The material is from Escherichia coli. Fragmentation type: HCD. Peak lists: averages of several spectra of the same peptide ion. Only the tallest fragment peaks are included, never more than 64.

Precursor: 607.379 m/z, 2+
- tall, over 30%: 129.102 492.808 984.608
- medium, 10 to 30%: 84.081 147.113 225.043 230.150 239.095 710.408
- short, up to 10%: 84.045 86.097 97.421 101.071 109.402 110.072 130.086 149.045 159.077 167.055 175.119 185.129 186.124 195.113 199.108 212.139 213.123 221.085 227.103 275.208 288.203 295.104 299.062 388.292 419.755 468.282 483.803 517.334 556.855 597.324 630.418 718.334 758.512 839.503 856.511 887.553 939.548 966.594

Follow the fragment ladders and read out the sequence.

At charge 2+, a precursor m/z of 607.379 gives a neutral mass of 1212.743 Da.

The y series goes from the C-terminus, and its starting value is water plus a proton (19.018):
y1 147.113: +128.095 = K
y2 275.208: +128.095 = K
y3 388.292: +113.084 = L/I
y4 517.334: +129.042 = E
y5 630.418: +113.084 = L/I
y6 758.512: +128.094 = K
y7 887.553: +129.041 = E
y8 984.608: +97.055 = P
Interval from the last y ion to the full peptide (MH+): 229.14 = possibly K + T

For the b series, read from the N-terminus and start from a proton (1.007):
b2 230.150: +229.143 = possibly K + T
b ion 939.548: +709.398 = residues left unassigned
Last b ion to MH+ minus water: 256.19 = tentatively K + K

Together the steps give [229.143]PEKLELKK, with each open stretch written as its mass. Any L could be I.

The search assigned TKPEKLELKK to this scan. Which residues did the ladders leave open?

TK accounts for the 229.143 gap (calc. 229.143).
The peptide's calculated mass is 1212.744 Da.

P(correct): 99%
Interpreted peaks:
147.113 → y1
275.208 → y2
388.292 → y3
517.334 → y4
630.418 → y5
758.512 → y6
887.553 → y7
984.608 → y8
492.808 → y8 2+
556.855 → y9 2+
230.150 → b2
939.548 → b8
129.102 → y1-H2O
130.086 → y1-NH3
966.594 → y8-H2O
483.803 → y8-H2O 2+
212.139 → b2-H2O
213.123 → b2-NH3
199.108 → internal PE-CO
227.103 → internal PE
468.282 → internal PEKL
597.324 → internal PEKLE
710.408 → internal PEKLEL
84.045 → E-H2O immonium
84.081 → K-NH3 immonium
86.097 → L/I immonium